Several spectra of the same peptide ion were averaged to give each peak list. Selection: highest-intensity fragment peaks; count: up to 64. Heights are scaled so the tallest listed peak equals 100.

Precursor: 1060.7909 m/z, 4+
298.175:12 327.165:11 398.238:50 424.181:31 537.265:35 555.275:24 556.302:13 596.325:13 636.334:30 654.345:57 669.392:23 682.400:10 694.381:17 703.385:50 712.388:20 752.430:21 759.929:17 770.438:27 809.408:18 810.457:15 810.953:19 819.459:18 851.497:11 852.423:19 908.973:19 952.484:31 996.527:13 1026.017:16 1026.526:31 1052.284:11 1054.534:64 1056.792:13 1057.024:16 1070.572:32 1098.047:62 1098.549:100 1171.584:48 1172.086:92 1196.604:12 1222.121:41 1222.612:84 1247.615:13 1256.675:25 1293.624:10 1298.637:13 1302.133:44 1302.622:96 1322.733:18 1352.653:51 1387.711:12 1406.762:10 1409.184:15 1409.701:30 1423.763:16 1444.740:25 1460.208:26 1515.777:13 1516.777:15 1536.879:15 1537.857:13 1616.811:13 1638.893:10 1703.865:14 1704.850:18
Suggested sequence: ESGPALVKPTQTLTLTC(+57.02)TFSGFSLSTAGM(+15.99)SVGW(+15.99)IRQPPGK (50%); alternatively ESGPALVKPTQTLTLTC(+57.02)TFSGFSLSTAGMSVGW(+15.99)IRQP(+15.99)PGK (15%); alternatively ESGPALVKPTQTLTLTC(+57.02)TFSGFSLSTAGMSVGW(+15.99)IRQPP(+15.99)GK (15%); alternatively ESGPALVKPTQTLTLTC(+57.02)TFSGFSLSTAGMSVGWIRQP(+15.99)P(+15.99)GK (10%)
The peaks do not settle the modification site.
Assigned peaks (top candidate): 327.165 [int. PTQ] | 398.238 [y4] | 424.181 [b5-18] | 537.265 [b6-18] | 555.275 [b6] | 596.325 [b12-18^2] | 636.334 [b7-18] | 654.345 [b7] | 682.400 [y6] | 712.388 [b14^2] | 759.929 [b15-18^2] | 810.457 [b16-18^2] | 810.953 [b16-17^2] | 819.459 [b16^2] | 852.423 [y16^2] | 908.973 [y17^2] | 952.484 [y18^2] | 1026.017 [y19^2] | 1026.526 [y19^2+i] | 1054.534 [y20^2] | 1098.047 [y21^2] | 1098.549 [y21^2+i] | 1171.584 [y22^2] | 1172.086 [y22^2+i] | 1222.121 [y23^2] | 1222.612 [y23^2+i] | 1293.624 [y24-17^2] | 1302.133 [y24^2] | 1302.622 [y24^2+i] | 1322.733 [b13] | 1352.653 [y25^2] | 1387.711 [y12] | 1406.762 [b14-17] | 1409.184 [y26^2] | 1409.701 [y26^2+i] | 1423.763 [b14] | 1444.740 [y13] | 1515.777 [y14] | 1516.777 [y14+i] | 1536.879 [b15] | 1537.857 [b15+i] | 1616.811 [y15] | 1703.865 [y16] | 1704.850 [y16+i]

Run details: Method used for fragmentation: HCD.